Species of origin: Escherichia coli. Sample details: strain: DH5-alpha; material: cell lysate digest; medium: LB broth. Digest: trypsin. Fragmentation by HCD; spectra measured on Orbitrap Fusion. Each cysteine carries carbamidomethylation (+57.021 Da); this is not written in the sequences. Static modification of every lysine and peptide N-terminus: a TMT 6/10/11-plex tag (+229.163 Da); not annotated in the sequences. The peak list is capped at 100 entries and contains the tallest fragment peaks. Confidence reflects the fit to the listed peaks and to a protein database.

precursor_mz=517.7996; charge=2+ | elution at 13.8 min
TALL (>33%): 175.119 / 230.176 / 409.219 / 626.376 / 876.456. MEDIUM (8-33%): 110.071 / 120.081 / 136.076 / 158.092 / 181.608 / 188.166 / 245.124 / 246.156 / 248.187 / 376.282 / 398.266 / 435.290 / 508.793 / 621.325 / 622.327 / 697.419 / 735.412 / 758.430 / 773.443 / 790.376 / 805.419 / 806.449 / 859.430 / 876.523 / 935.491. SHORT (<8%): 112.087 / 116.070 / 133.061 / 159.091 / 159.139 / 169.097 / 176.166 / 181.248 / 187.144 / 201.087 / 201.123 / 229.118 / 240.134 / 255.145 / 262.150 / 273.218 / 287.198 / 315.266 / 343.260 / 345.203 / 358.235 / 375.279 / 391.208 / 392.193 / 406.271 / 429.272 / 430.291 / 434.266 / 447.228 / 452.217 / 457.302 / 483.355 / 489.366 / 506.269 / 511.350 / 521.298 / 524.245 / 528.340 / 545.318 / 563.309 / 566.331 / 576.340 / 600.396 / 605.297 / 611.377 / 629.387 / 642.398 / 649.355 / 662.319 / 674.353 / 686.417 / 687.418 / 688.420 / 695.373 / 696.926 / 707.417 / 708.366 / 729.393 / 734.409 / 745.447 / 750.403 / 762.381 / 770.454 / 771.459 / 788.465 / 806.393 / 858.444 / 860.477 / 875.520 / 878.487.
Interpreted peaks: imm. R-NH3 112.087, imm. F 120.081, y1-NH3 158.092, y1 175.119, y2-NH3 245.124, y2 262.150, y3-H2O 391.208, y3-NH3 392.193, b2 398.266, y3 409.219, a3 483.355, precursor-H2O 2+ 508.793, b3 511.350, y4 524.245, b4 626.376, y6 708.366, a5 745.447, b5 773.443, b6 860.477
Leading candidate: PALDFSR
ID confidence: high
PTMs: only the fixed ones
Formula: C44[13C]4H76N11[15N]O13
Theoretical neutral mass: 1033.5759 Da
Matched intensity: 27%
Cleavages seen: 6 of 6
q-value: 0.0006
Taxon: Escherichia coli